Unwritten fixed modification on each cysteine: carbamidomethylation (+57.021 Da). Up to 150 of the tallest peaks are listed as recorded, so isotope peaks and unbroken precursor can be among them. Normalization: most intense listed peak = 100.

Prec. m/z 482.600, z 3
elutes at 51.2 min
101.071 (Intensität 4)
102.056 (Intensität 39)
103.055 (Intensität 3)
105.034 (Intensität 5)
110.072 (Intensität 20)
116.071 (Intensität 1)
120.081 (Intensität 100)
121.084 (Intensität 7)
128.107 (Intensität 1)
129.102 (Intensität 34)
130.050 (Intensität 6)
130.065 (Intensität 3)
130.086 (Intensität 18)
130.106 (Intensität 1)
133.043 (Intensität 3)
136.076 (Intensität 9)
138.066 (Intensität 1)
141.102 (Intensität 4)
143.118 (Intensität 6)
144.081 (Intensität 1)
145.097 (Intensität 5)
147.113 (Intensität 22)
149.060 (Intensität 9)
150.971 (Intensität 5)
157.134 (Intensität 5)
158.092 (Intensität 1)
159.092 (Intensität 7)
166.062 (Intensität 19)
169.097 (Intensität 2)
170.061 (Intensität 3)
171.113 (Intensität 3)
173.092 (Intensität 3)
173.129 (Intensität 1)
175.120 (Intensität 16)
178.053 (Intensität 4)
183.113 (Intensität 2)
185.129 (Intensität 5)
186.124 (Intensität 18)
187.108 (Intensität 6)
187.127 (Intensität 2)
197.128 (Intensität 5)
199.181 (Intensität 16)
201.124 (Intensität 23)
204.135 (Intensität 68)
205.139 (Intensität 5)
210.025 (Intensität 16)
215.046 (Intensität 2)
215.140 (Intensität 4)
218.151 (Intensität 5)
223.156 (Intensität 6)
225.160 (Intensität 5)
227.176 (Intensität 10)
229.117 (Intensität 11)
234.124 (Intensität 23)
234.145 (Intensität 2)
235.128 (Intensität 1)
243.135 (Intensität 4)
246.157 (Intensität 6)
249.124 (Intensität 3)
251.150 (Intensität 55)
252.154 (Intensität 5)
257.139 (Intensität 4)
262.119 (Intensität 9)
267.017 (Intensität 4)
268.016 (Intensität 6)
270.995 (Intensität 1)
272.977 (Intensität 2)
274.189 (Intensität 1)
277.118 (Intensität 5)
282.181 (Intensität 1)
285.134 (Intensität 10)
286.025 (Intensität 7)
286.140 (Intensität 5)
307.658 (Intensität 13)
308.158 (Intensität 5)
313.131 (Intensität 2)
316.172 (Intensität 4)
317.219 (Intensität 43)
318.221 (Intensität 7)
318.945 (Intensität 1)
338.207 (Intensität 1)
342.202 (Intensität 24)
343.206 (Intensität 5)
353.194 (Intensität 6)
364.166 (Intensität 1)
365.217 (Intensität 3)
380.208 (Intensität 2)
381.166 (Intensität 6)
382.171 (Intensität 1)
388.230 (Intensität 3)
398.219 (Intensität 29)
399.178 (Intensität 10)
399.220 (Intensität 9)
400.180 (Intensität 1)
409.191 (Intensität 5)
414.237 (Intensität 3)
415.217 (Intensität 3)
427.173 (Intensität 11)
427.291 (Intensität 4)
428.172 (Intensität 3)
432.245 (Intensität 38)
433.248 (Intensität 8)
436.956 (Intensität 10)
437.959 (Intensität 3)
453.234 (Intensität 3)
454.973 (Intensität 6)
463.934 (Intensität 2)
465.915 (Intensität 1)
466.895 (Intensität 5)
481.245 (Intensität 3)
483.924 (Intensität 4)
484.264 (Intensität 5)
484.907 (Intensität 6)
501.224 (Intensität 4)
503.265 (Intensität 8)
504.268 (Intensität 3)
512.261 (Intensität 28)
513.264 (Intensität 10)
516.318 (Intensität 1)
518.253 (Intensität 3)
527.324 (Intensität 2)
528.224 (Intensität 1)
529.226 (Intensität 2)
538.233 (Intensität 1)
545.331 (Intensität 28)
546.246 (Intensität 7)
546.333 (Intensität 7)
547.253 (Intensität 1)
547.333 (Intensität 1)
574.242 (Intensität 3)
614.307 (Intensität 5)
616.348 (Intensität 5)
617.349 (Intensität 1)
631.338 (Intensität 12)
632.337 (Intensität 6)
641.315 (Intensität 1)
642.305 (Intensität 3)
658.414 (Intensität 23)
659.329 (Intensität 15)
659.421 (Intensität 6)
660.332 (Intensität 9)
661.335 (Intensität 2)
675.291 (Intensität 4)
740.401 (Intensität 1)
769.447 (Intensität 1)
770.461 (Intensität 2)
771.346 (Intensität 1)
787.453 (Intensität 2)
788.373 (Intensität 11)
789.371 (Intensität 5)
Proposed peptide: IHFNFELLDIGK [99%]
Cleavages seen: 10 of 11; Protein match: Hydrocephalus-inducing protein homolog (HYDIN, Q4G0P3); Protein positions: 461-472; Residues the ladder does not order: I1-H2
Interpreted peaks:
ion	m/z
imm E	102.056
imm H	110.072
imm F	120.081
imm F 13C	121.084
y_1-H2O	129.102
y_1-NH3	130.086
int(IG-CO)	143.118
y_1	147.113
int(IG)	171.113
y_2-H2O	186.124
y_2-NH3	187.108
y_2-H2O 13C	187.127
int(LL-CO)	199.181
int(LD-CO)	201.124
y_2	204.135
y_2 13C	205.139
int(EL-CO)	215.140
a_2	223.156
int(LL)	227.176
int(LD)	229.117
int(FN-CO)	234.124
int(FN-CO) 13C	235.128
int(EL)	243.135
int(FE-CO)	249.124
b_2	251.150
b_2 13C	252.154
int(HF-CO)	257.139
int(FN)	262.119
int(FE)	277.118
int(HF)	285.134
int(DIG)	286.140
y_3	317.219
y_3 13C	318.221
int(LLD)	342.202
int(LLD) 13C	343.206
b_3-H2O	380.208
b_3	398.219
int(HFN)	399.178
y_10+++	399.220
int(HFN) 13C	400.180
int(FNF)	409.191
y_4-H2O	414.237
y_4-NH3	415.217
y_4	432.245
y_4 13C	433.248
a_4	484.264
b_4	512.261
b_4 13C	513.264
y_5-H2O	527.324
int(FNFE)	538.233
y_5	545.331
int(HFNF)	546.246
y_5 13C	546.333
int(HFNF) 13C	547.253
y_5 13C2	547.333
a_5	631.338
a_5 13C	632.337
b_5-H2O	641.315
b_5-NH3	642.305
y_6	658.414
b_5	659.329
y_6 13C	659.421
b_5 13C	660.332
b_5 13C2	661.335
y_7-H2O	769.447
b_6-NH3	771.346
y_7	787.453
b_6	788.373
b_6 13C	789.371

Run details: The sample originates from Homo sapiens. Sample conditions: material: ejaculated spermatozoa. The enzyme used for digestion was trypsin. How were the ions fragmented? By HCD.